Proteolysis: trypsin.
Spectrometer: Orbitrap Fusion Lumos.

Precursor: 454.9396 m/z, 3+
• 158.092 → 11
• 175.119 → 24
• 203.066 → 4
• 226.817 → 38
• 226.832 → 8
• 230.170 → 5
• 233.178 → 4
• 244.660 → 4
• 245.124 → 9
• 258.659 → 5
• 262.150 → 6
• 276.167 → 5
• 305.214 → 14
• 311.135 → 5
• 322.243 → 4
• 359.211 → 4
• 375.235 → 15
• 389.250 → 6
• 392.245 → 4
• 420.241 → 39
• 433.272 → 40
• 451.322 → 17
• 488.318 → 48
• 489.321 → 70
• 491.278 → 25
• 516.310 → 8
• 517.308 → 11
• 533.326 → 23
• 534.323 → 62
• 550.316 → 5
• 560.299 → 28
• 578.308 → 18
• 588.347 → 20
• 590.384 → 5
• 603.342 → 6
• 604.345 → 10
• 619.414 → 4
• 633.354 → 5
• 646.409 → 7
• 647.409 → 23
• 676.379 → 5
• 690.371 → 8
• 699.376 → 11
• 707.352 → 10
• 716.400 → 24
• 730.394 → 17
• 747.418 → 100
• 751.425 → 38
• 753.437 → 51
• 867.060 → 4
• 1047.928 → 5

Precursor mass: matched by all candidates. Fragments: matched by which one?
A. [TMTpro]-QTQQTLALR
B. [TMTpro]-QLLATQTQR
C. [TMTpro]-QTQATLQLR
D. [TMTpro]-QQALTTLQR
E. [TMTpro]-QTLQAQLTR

E, [TMTpro]-QTLQAQLTR. b and y ions matched: 3 for A, 2 for B, 3 for C, 3 for D and 9 for E.

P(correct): 99%
Interpreted peaks:
175.119: y1
276.167: y2
389.250: y3
517.308: y4
588.347: y5
716.400: y6
433.272: b1
534.323: b2
647.409: b3
158.092: y1-NH3
699.376: y6-NH3
516.310: b2-H2O
619.414: a3
305.214: intact tag